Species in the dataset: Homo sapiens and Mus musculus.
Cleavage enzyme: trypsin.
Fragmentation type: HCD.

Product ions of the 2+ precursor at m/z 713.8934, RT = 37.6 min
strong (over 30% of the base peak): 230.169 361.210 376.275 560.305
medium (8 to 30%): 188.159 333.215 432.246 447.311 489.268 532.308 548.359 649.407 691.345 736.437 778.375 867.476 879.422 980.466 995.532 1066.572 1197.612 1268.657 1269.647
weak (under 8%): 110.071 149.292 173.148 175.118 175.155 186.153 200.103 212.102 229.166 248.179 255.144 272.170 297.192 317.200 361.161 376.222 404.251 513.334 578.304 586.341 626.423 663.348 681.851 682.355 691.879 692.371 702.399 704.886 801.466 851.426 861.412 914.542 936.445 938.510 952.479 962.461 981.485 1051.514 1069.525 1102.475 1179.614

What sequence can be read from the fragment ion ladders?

The precursor, m/z 713.8934 with charge state 2+, has neutral mass 1425.772 Da.

Reading the y ions from the C-terminus, with water plus a proton (19.018) as the start:
y1 376.275: +357.257 = K(+229.16)
y2 447.311: +71.036 = A
y3 548.359: +101.048 = T
y4 649.407: +101.048 = T
y5 736.437: +87.030 = S
y6 867.476: +131.039 = M
y7 938.510: +71.034 = A
y8 995.532: +57.022 = G
y9 1066.572: +71.040 = A
Taking the last y ion from MH+ leaves 360.21 = M with the terminal +229.16

b series from the N-terminal end, starting value H+ (1.007):
b1 361.210: +360.203 = M with the terminal +229.16
b2 432.246: +71.036 = A
b3 489.268: +57.022 = G
b4 560.305: +71.037 = A
b5 691.345: +131.040 = M
b6 778.375: +87.030 = S
b7 879.422: +101.047 = T
b8 980.466: +101.044 = T
b9 1051.514: +71.048 = A
What is left from the last b ion to MH+ less water: 357.25 = K(+229.16)

Peptide: (+229.16)-MAGAMSTTAK(+229.16) | calculated mass: 1425.773 Da.

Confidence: high
Peak annotations: 200.10 int. AGA; 230.17 tag ion; 333.22 a1; 361.21 b1; 376.28 y1; 404.25 a2; 432.25 b2; 447.31 y2; 489.27 b3; 532.31 a4; 548.36 y3; 560.31 b4; 649.41 y4; 663.35 a5; 691.35 b5; 704.89 parent-18^2; 736.44 y5; 778.38 b6; 851.43 a7; 861.41 b7-18; 867.48 y6; 879.42 b7; 938.51 y7; 952.48 a8; 962.46 b8-18; 980.47 b8; 995.53 y8; 1051.51 b9; 1066.57 y9